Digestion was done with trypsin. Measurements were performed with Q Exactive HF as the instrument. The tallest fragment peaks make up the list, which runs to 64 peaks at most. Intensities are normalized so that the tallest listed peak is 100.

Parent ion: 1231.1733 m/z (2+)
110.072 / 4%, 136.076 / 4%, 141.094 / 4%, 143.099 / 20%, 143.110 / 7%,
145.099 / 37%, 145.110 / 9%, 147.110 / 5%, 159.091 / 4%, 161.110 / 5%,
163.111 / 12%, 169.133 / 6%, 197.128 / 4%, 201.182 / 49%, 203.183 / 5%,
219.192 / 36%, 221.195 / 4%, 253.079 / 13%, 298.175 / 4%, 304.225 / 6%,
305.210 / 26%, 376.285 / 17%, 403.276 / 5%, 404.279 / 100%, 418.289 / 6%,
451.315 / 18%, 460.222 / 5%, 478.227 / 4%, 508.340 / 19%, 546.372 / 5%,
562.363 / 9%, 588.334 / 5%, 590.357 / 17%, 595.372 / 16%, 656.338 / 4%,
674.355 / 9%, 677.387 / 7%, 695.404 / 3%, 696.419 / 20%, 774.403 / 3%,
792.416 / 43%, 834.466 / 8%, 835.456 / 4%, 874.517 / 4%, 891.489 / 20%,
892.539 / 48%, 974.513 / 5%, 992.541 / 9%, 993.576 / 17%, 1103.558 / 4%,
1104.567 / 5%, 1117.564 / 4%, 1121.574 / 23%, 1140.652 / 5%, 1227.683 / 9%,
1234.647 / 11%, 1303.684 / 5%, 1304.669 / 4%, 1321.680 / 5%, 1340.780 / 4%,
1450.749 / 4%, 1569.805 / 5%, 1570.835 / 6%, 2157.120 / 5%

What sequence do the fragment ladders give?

With a charge of 2+, the precursor at m/z 1231.1733 amounts to 2460.332 Da as a neutral molecule.

Beginning at water plus a proton (19.018), read the y ions from the C-terminus:
y1 451.315: +432.297 = K(+304.21)
y2 508.340: +57.025 = G
y3 595.372: +87.032 = S
y4 696.419: +101.047 = T
y6 892.539: +196.120 = tentatively P + V, order unknown
y7 993.576: +101.037 = T
y8 1140.652: +147.076 = F
y9 1227.683: +87.031 = S
y10 1340.780: +113.097 = L/I
Gap from the last y ion to MH+: 1120.56 = a gap of unknown composition

From the N-terminus, the b series, with one proton (1.007) as its origin:
b1 404.279: +403.272 = V with the terminal +304.21
b2 590.357: +186.078 = W
b3 677.387: +87.030 = S
b4 792.416: +115.029 = D
b5 891.489: +99.073 = V
b6 992.541: +101.052 = T
b7 1121.574: +129.033 = E
b8 1234.647: +113.073 = L/I
b9 1321.680: +87.033 = S
b11 1569.805: +248.125 = tentatively F + T, order unknown

The steps fix [iTRAQ8plex]-VWSDVTELSFT[196.120]TSGK[iTRAQ8plex], where a mass stands for residues that they leave open. L = Leu or Ile.

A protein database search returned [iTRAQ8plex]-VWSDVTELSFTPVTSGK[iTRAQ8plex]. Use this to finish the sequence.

PV accounts for the 196.120 gap (calc. 196.121).
The whole peptide comes to 2460.336 Da, against 2460.332 measured.

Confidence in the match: very high
Peak assignments:
451.315 → y1
508.340 → y2
595.372 → y3
696.419 → y4
892.539 → y6
993.576 → y7
1140.652 → y8
1227.683 → y9
1340.780 → y10
1570.835 → y12
835.456 → y13++
404.279 → b1
590.357 → b2
677.387 → b3
792.416 → b4
891.489 → b5
992.541 → b6
1121.574 → b7
1234.647 → b8
1321.680 → b9
1569.805 → b11
874.517 → y6-H2O
774.403 → b4-H2O
974.513 → b6-H2O
1103.558 → b7-H2O
1303.684 → b9-H2O
1450.749 → b10-H2O
376.285 → a1
562.363 → a2
169.133 → int(PV-CO)
197.128 → int(PV)
298.175 → int(TPV)
159.091 → Imm-W
305.210 → intact tag
1104.567 → b7-H2O 13C